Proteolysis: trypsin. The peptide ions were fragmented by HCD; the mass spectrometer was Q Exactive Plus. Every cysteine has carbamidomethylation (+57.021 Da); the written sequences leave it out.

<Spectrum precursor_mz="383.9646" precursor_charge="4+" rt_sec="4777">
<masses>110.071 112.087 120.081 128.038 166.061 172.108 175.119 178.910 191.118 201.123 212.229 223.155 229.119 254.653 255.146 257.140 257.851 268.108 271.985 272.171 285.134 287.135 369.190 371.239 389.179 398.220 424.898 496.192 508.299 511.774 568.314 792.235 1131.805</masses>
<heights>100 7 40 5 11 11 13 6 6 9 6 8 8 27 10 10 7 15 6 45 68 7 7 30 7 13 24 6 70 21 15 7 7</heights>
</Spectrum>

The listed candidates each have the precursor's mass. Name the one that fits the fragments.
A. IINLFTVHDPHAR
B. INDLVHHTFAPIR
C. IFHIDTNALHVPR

C fits best.

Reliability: almost certain, 99%
Fragment annotation: y1 at 175.119 | y2 at 272.171 | y3 at 371.239 | y4 at 508.299 | y4++ at 254.653 | y9++ at 511.774 | y10++ at 568.314 | y11+++ at 424.898 | b3 at 398.220 | y2-NH3 at 255.146 | int. ID-CO at 201.123 | int. ID at 229.119 | int. FH-CO at 257.140 | int. FH at 285.134 | int. TNA at 287.135 | imm. H at 110.071 | imm. R-NH3 at 112.087 | imm. F at 120.081